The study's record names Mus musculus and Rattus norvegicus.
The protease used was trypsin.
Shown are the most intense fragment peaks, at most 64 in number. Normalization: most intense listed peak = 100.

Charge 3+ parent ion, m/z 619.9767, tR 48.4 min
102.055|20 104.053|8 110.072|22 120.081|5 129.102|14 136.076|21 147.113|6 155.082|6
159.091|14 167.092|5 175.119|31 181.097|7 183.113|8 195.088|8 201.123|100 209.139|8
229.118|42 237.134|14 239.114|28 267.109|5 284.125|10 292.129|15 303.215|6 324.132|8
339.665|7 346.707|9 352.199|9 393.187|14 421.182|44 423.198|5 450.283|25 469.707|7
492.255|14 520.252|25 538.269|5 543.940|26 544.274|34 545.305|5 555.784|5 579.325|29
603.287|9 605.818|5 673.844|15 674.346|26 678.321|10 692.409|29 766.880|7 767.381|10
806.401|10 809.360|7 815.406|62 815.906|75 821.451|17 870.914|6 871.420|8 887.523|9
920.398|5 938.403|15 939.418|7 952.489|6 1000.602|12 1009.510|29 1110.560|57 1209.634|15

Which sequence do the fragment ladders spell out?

The uncharged mass of the precursor at m/z 619.9767 (3+) is 1856.908 Da.

We read the y series from the C-terminus, starting from water plus a proton (19.018):
y1 175.119: +156.101 = R
y2 303.215: +128.096 = K
y3 450.283: +147.068 = F
y4 579.325: +129.042 = E
y5 692.409: +113.084 = L/I
y6 821.451: +129.042 = E
y7 952.489: +131.038 = M
y8 1009.510: +57.021 = G
y9 1110.560: +101.050 = T
y10 1209.634: +99.074 = V
The last y ion falls 648.28 short of MH+, which corresponds to a gap that this step does not resolve

Result: [648.28 Da]VTGMELEFKR, incomplete where a mass is shown. Mass does not tell L from I, so L stands for either.

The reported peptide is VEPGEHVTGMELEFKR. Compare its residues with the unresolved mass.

648.28 = VEPGEH (calculated 648.287)
Calculated mass 1856.909 Da; observed 1856.908 Da.

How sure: high, 99%
Ion assignments: {"201.123": "a2", "815.906": "y14^2+i", "815.406": "y14^2", "1110.560": "y9", "421.182": "internal PGEH", "229.118": "b2", "544.274": "y14^3+i", "175.119": "y1", "692.409": "y5", "579.325": "y4", "1009.510": "y8", "239.114": "internal EH-CO", "543.940": "y14^3", "520.252": "internal PGEHV", "450.283": "y3", "110.072": "imm. H", "102.055": "imm. E", "821.451": "y6", "1209.634": "y10", "673.844": "y11^2", "237.134": "internal HV", "806.401": "y14-H2O^2", "284.125": "internal EPG", "767.381": "y13^2+i", "346.707": "y5^2", "104.053": "imm. M", "871.420": "y15-NH3^2", "209.139": "internal HV-CO", "324.132": "internal GEH", "766.880": "y13^2", "155.082": "internal PG", "303.215": "y2", "952.489": "y7", "870.914": "y15-H2O^2", "267.109": "internal EH", "120.081": "imm. F", "423.198": "internal GEHV", "555.784": "y9^2"}